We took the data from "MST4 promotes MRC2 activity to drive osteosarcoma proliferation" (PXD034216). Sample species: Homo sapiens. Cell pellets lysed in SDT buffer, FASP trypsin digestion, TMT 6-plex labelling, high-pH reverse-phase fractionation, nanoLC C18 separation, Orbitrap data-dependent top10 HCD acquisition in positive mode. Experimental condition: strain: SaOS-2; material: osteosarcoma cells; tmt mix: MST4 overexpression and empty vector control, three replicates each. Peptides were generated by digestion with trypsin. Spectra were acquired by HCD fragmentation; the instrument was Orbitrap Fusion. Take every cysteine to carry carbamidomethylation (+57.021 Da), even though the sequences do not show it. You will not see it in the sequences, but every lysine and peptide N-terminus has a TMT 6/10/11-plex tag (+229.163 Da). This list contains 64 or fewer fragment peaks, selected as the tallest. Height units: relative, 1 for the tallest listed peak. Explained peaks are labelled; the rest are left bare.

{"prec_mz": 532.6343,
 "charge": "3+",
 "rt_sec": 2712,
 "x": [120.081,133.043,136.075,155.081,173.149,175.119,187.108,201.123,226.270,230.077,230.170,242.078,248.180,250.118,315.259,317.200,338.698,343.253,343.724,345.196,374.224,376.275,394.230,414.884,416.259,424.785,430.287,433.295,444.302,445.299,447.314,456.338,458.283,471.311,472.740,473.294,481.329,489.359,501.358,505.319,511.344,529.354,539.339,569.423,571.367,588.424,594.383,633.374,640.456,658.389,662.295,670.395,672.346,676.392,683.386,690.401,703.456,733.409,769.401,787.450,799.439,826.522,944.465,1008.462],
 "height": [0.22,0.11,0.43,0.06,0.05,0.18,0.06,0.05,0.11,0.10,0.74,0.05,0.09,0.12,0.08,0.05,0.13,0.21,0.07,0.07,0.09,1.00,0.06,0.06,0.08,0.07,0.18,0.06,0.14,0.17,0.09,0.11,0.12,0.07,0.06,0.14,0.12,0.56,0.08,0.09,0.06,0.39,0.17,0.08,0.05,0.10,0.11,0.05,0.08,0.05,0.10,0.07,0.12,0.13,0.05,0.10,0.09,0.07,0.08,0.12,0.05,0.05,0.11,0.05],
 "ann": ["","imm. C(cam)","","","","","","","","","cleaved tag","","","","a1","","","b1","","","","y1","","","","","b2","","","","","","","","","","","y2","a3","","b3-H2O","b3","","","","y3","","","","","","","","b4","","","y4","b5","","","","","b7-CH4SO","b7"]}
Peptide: LSVM[Oxidation]GCDVLK 99%
Modified residues: oxidation on M4
Chemical formula: C63[13C]8H124N14[15N]2O20S2
Precursor mass error: -1.1 ppm
Matched intensity: 46%
Cleavages seen: 9 of 9
Protein: Melanotransferrin (MELTF, P08582)
Location: 153-162
Taxon: Homo sapiens
Order taken from the database: none